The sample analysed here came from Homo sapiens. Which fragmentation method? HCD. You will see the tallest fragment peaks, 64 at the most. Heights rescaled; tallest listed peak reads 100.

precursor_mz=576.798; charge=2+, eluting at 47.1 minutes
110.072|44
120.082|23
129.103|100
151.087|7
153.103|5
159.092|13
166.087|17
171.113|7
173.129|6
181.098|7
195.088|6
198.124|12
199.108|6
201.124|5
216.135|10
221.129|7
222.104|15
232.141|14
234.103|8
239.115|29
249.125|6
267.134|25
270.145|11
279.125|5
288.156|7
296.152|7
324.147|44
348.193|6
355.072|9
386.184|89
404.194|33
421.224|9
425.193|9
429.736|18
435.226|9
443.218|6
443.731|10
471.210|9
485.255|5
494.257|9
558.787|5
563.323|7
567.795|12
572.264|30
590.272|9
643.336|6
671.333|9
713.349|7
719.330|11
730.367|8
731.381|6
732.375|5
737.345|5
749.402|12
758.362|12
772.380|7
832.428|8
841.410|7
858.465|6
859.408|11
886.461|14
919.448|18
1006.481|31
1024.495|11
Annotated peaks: {"166.087": "y1 +F", "267.134": "y2 +T", "404.194": "y3 +H", "590.272": "y4 +W", "737.345": "y5 +F", "1024.495": "y8 +SSL", "216.135": "b2 +KS", "563.323": "b5 +SLF", "749.402": "b6 +W", "886.461": "b7 +H", "443.731": "b7^2", "494.257": "b8^2 +T", "249.125": "y2-H2O", "386.184": "y3-H2O", "572.264": "y4-H2O", "719.330": "y5-H2O", "832.428": "y6-H2O", "919.448": "y7-H2O", "1006.481": "y8-H2O", "198.124": "b2-H2O", "199.108": "b2-NH3", "731.381": "b6-H2O", "732.375": "b6-NH3", "435.226": "b7-NH3^2", "485.255": "b8-H2O^2", "858.465": "a7", "567.795": "precursor-H2O^2", "173.129": "internal SL-CO", "201.124": "internal SL", "239.115": "internal HT", "270.145": "internal SSL-H2O", "288.156": "internal SSL", "296.152": "internal WH-CO", "324.147": "internal WH", "348.193": "internal SLF", "425.193": "internal WHT", "110.072": "imm H", "120.082": "imm F", "159.092": "imm W"}
Match: KSSLFWHTF
Match confidence: 99%
PTMs: none; Chemical formula: C57H77N13O13; Matched intensity: 67%; Cleavages seen: 7 of 8; Protein match: Spermatogenesis-associated protein 13 (SPATA13, Q96N96); Position in protein: 636-644; Protein's organism: Homo sapiens; Measured neutral mass: 1151.581 Da